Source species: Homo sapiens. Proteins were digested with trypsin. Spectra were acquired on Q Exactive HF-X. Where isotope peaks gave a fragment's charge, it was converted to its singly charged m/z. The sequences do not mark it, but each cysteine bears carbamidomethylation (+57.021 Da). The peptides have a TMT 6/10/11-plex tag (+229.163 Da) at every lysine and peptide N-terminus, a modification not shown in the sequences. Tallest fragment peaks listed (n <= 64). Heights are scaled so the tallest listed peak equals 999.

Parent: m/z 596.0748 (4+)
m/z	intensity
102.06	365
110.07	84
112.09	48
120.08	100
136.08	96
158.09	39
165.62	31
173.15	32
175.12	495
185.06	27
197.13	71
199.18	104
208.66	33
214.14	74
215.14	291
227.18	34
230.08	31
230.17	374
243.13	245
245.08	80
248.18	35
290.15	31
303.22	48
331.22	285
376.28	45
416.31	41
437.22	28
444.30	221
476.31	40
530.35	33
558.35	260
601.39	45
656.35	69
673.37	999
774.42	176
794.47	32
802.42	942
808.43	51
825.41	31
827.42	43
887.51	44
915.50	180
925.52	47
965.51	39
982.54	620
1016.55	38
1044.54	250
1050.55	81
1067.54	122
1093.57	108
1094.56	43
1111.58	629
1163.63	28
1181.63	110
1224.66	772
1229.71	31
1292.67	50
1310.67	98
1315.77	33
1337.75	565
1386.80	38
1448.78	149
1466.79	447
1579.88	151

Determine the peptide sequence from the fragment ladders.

A neutral mass of 2380.270 Da follows from the precursor at m/z 596.0748 with charge 4+.

y series from the C-terminal end, starting value H2O + H+ (19.018):
y1 175.12: +156.10 = R
y2 290.15: +115.03 = D
y3 437.22: +147.07 = F
y4 794.47: +357.25 = K(+229.16)
y5 925.52: +131.05 = M
y6 982.54: +57.02 = G
y7 1111.58: +129.04 = E
y8 1224.66: +113.08 = L/I
y9 1337.75: +113.09 = L/I
y10 1466.79: +129.04 = E
y11 1579.88: +113.09 = L/I
MH+ minus the last y ion: 801.40 = residues left unassigned

b ions read from the N-terminal end; the starting point is a proton (1.007):
b1 331.22: +330.21 = T with the terminal +229.16
b2 444.30: +113.08 = L/I
b3 558.35: +114.05 = N
b4 673.37: +115.02 = D
b5 802.42: +129.05 = E
b6 915.50: +113.08 = L/I
b7 1044.54: +129.04 = E

We match the spectrum to TLNDELEIIEGMKFDR, calculated mass 2380.271 Da. Note that the steps do not separate L from I.

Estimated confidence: 99%
Peak assignments: y1+ at 175.12, y2+ at 290.15, y3+ at 437.22, y4+ at 794.47, y5+ at 925.52, y6+ at 982.54, y7+ at 1111.58, y8+ at 1224.66, y9+ at 1337.75, y10+ at 1466.79, y11+ at 1579.88, b1+ at 331.22, b2+ at 444.30, b3+ at 558.35, b4+ at 673.37, b5+ at 802.42, b6+ at 915.50, b7+ at 1044.54, y1-NH3+ at 158.09, y6-NH3+ at 965.51, y7-H2O+ at 1093.57, y7-NH3+ at 1094.56, y10-H2O+ at 1448.78, b4-NH3+ at 656.35, a1+ at 303.22, a2+ at 416.31, a3+ at 530.35, a5+ at 774.42, a6+ at 887.51, a7+ at 1016.55, II-CO internal at 199.18, EL-CO internal at 215.14, II internal at 227.18, ND internal at 230.08, EL internal at 243.13, DE internal at 245.08, Imm-E at 102.06, Imm-R-NH3 at 112.09, Imm-F at 120.08, whole tag at 230.17